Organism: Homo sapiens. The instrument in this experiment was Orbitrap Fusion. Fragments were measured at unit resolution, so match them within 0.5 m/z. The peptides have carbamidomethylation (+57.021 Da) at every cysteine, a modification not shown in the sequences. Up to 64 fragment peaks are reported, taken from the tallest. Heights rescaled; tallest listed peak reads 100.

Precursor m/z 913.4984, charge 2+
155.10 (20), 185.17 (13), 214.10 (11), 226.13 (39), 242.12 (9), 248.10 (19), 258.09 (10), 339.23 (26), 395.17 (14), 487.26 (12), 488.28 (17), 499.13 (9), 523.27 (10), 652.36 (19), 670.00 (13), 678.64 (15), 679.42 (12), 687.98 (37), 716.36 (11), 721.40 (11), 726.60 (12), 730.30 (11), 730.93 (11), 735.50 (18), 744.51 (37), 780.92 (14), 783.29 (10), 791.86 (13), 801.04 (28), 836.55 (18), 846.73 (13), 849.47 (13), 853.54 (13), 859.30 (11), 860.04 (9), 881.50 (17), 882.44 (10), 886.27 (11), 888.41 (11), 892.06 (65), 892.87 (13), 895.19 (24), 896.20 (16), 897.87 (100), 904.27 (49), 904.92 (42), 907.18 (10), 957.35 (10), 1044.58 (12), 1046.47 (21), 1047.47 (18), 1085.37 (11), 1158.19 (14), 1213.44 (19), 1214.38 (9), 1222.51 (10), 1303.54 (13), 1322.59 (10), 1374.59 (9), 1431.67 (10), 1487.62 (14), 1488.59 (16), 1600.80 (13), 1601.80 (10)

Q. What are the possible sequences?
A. EK(+8.01)EEEEVR(+10.01)QQALLAK(+8.01)
Certainty: near certain
Lower-ranked matches: none found

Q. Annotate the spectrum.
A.
m/z 155.10: y1
m/z 226.13: y2
m/z 248.10: b2-H2O
m/z 339.23: y3
m/z 395.17: b3
m/z 523.27: y5
m/z 652.36: b10^2+ or y11^2+
m/z 687.98: b11^2+
m/z 716.36: y12^2+
m/z 744.51: b12^2+
m/z 780.92: y13^2+
m/z 801.04: b13^2+
m/z 836.55: b14^2+
m/z 881.50: b7
m/z 882.44: b7 13C
m/z 904.27: prec-H2O^2+
m/z 1044.58: y9
m/z 1303.54: b10
m/z 1374.59: b11
m/z 1431.67: y12
m/z 1487.62: b12
m/z 1488.59: b12 13C
m/z 1600.80: b13
m/z 1601.80: b13 13C

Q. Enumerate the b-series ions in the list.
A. b3, b7, b10, b11, b12, b13 and b14.

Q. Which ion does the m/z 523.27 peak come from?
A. m/z 523.27 is identified as y5, representing the last 5 residues (ALLAK), charge 1+.